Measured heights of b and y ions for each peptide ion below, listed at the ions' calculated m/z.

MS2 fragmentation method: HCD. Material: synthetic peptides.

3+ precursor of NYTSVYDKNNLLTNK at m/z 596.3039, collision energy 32
147.113 31 y1
261.156 47 y2
278.114 60 b2
362.203 69 y3
379.161 14 b3
472.780 14 y8²⁺
475.287 44 y4
530.293 17 y9²⁺
543.249 1 b9²⁺
565.262 3 b5
588.372 13 y5
611.825 76 y10²⁺
661.359 30 y11²⁺
702.414 14 y6
704.875 64 y12²⁺
755.399 100 y13²⁺
816.457 24 y7
820.899 2 b14²⁺
836.931 10 y14²⁺
944.552 15 y8
1059.579 24 y9
1222.643 25 y10
1321.711 3 y11

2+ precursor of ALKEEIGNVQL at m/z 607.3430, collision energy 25
132.102 15 y1
185.128 19 b2
260.160 100 y2
313.223 7 b3
359.229 21 y3
428.232 30 b8²⁺
442.266 10 b4
473.272 4 y4
477.766 64 b9²⁺
515.282 2 y9²⁺
530.293 29 y5
541.796 52 b10²⁺
571.309 37 b5
571.824 2 y10²⁺
643.377 17 y6
684.393 84 b6
741.414 14 b7
772.420 3 y7
855.457 76 b8
901.463 6 y8
954.525 100 b9
1029.557 22 y9
1082.584 18 b10

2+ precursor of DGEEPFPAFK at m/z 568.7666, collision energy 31
147.113 5 y1
173.056 24 b2
294.181 11 y2
302.098 40 b3
353.700 11 y6²⁺
365.218 4 y3
431.141 8 b4
462.271 81 y4
528.194 1 b5
609.340 11 y5
706.392 100 y6
835.435 15 y7
964.477 3 y8

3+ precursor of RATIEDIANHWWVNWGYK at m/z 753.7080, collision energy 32
147.113 31 y1
310.176 20 y2
367.198 29 y3
442.277 3 b4
553.277 29 y4
561.289 77 b10²⁺
571.320 9 b5
638.307 29 y9²⁺
654.328 46 b11²⁺
667.320 29 y5
686.347 89 b6
695.328 9 y10²⁺
747.368 26 b12²⁺
766.388 37 y6
787.389 23 y12²⁺
796.902 20 b13²⁺
799.431 23 b7
844.902 6 y13²⁺
853.924 26 b14²⁺
870.468 29 b8
946.963 6 b15²⁺
952.468 77 y7
975.474 17 b16²⁺
984.511 100 b9
1057.006 6 b17²⁺
1121.570 26 b10
1138.547 49 y8
1275.606 6 y9

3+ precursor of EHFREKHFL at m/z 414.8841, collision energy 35
132.102 71 y1
267.109 89 b2
279.170 100 y2
415.238 14 y6²⁺
416.229 20 y3
482.741 34 b7²⁺
488.772 60 y7²⁺
556.275 29 b8²⁺
557.301 14 y8²⁺
570.278 31 b4
827.416 69 b6

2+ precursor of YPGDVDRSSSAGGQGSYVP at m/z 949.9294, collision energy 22
116.071 2 y1
215.139 2 y2
761.332 6 b16²⁺
819.871 1 y17²⁺
842.864 22 b17²⁺
892.398 100 b18²⁺
1135.501 2 b11

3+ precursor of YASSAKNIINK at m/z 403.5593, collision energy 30
131.081 14 y2²⁺
147.113 43 y1
235.108 41 b2
261.156 100 y2
322.140 1 b3
365.235 10 y6²⁺
374.240 32 y3
400.753 17 y7²⁺
444.269 36 y8²⁺
487.324 16 y4
487.785 86 y9²⁺
523.304 70 y10²⁺
601.367 49 y5
722.347 4 b7
729.462 22 y6
800.499 18 y7
835.431 1 b8
887.531 12 y8

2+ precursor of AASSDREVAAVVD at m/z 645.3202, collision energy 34
134.045 2 y1
143.081 6 b2
230.114 1 b3
233.113 33 y2
332.182 1 y3
359.162 1 b7²⁺
408.696 11 b8²⁺
444.215 18 b9²⁺
479.733 7 b10²⁺
588.274 2 b6
717.316 5 b7
816.385 20 b8
887.422 28 b9
958.459 100 b10
1057.527 69 b11
1147.559 2 y11

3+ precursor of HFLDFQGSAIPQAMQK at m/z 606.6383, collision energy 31
147.113 4 y1
275.171 3 y2
285.135 6 b2
330.661 3 b5²⁺
351.684 24 y6²⁺
394.690 12 b6²⁺
398.219 3 b3
406.212 5 y3
423.201 8 b7²⁺
466.717 3 b8²⁺
477.249 10 y4
513.246 21 b4
605.308 5 y5
660.314 17 b5
702.360 100 y6
788.373 9 b6
815.444 8 y7
845.394 6 b7
886.482 5 y8
932.426 5 b8
973.514 2 y9
1003.463 27 b9
1030.535 6 y10
1116.547 4 b10

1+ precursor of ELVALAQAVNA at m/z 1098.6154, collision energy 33
243.134 49 b2
342.202 70 b3
413.239 100 b4
526.324 83 b5
597.361 54 b6
725.419 31 b7
796.456 86 b8

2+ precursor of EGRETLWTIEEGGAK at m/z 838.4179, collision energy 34
147.113 67 y1
218.150 44 y2
275.171 33 y3
332.193 100 y4
461.235 56 y5
590.278 56 y6
686.347 33 b6
703.362 33 y7
773.897 44 y14²⁺
804.410 33 y8
872.426 56 b7
973.474 67 b8
990.489 44 y9
1086.558 56 b9
1215.600 67 b10
1344.643 44 b11
1458.686 22 b13

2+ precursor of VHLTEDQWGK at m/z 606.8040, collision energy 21
147.113 3 y1
204.134 6 y2
237.135 83 b2
350.219 33 b3
390.214 4 y3
451.266 6 b4
518.272 9 y4
557.270 55 y9²⁺
633.299 5 y5
695.336 5 b6
762.342 6 y6
823.394 5 b7
863.389 41 y7
976.473 100 y8
1009.474 5 b8
1066.495 3 b9

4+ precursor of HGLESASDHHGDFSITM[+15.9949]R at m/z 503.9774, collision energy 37
175.119 26 y1
195.088 67 b2
212.105 4 y3²⁺
268.647 3 y4²⁺
308.172 38 b3
322.154 15 y2
415.174 16 b12³⁺
423.202 100 y3
437.214 36 b4
467.704 3 b9²⁺
524.246 27 b5
536.286 26 y4
540.251 4 y9²⁺
564.745 11 b11²⁺
595.283 14 b6
608.780 3 y10²⁺
622.258 59 b12²⁺
695.792 8 b13²⁺
709.810 3 y12²⁺
739.308 4 b14²⁺
770.387 3 y6
797.342 26 b8
934.401 23 b9
942.435 5 y8
1079.494 1 y9

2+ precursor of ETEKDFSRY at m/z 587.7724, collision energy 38
182.081 4 y1
231.098 10 b2
338.182 4 y2
408.206 14 y6²⁺
425.214 17 y3
472.727 2 y7²⁺
488.235 9 b4
497.235 22 b8²⁺
523.251 8 y8²⁺
572.283 66 y4
603.262 1 b5
687.310 100 y5
815.405 44 y6
944.447 29 y7
1045.495 3 y8